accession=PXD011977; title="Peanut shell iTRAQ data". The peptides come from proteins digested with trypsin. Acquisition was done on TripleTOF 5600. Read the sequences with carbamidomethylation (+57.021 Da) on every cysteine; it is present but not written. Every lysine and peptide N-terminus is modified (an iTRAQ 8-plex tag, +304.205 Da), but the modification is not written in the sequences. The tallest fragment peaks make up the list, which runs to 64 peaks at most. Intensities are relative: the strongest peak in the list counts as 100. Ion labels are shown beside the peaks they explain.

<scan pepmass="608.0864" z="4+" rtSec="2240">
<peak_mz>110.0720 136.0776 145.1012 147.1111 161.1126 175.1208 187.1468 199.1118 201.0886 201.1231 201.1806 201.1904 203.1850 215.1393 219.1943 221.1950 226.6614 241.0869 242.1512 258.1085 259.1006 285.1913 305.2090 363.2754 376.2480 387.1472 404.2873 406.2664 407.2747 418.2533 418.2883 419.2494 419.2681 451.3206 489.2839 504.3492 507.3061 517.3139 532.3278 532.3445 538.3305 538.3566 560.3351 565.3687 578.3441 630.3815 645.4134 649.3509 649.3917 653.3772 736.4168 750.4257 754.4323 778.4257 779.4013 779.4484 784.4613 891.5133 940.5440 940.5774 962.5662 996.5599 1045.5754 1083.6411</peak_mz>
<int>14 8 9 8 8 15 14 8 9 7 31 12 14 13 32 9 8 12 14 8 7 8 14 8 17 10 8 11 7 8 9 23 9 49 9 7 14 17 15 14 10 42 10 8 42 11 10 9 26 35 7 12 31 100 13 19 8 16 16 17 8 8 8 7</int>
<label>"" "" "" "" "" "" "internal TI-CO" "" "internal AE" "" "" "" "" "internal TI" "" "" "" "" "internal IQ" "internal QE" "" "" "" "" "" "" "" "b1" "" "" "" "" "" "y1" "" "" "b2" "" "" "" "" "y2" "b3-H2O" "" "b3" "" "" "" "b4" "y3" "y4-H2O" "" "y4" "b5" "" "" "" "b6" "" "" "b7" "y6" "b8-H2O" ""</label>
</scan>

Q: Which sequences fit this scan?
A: TTAAELATIQEELTN[Deamidated]SK
Confidence: very high, 99%

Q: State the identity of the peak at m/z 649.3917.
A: Ion: b4. m/z: 649.3917. Corresponds to the first 4 residues (TTAA), charge 1+.